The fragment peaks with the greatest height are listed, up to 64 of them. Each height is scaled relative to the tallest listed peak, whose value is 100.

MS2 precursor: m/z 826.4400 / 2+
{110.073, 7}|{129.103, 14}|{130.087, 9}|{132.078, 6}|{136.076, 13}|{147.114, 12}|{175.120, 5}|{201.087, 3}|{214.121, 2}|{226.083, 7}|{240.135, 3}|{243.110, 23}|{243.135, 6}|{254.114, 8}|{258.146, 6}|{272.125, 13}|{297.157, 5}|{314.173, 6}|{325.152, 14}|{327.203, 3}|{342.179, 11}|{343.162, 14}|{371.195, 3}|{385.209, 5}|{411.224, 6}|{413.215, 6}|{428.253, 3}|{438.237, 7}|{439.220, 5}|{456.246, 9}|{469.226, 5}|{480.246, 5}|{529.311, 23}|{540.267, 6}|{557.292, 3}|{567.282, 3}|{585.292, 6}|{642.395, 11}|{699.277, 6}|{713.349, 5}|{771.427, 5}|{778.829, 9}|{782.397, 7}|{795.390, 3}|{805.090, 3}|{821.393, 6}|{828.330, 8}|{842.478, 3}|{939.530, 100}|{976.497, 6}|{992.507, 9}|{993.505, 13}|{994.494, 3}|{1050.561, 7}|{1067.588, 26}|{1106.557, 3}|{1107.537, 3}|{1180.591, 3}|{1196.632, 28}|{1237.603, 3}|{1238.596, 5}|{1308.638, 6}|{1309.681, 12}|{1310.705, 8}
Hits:
* EAAALEQPAELPASVR (confidence 99%)
Chemical formula: C71H118N20O25 | Calculated mass: 1650.8577 Da | Share of listed intensity explained: 57% | Backbone bonds with an ion: 10 of 15 | From protein: DNA repair protein complementing XP-A cells (XPA, P23025) | Protein positions: 10-25 | Protein's organism: Homo sapiens | Order taken from the database: E1-A2, A9-E10, P12-V15
Assigned peaks: 175.120 (y1); 201.087 (b2); 214.121 (int. AAA); 240.135 (int. ASV-H2O); 243.135 (int. LE); 254.114 (b3-H2O); 258.146 (int. ASV); 272.125 (b3); 297.157 (int. QPA); 314.173 (int. ALE); 325.152 (b4-H2O); 327.203 (int. AAAL); 343.162 (b4); 371.195 (int. LEQ); 385.209 (int. AALE); 411.224 (int. PAEL); 428.253 (a5); 438.237 (b5-H2O); 456.246 (b5); 529.311 (y5); 557.292 (a6); 567.282 (b6-H2O); 585.292 (b6); 642.395 (y6); 713.349 (b7); 842.478 (y8); 939.530 (y9); 1050.561 (y10-NH3); 1067.588 (y10); 1196.632 (y11)

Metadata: Origin (species): Homo sapiens. How were the ions fragmented? By HCD.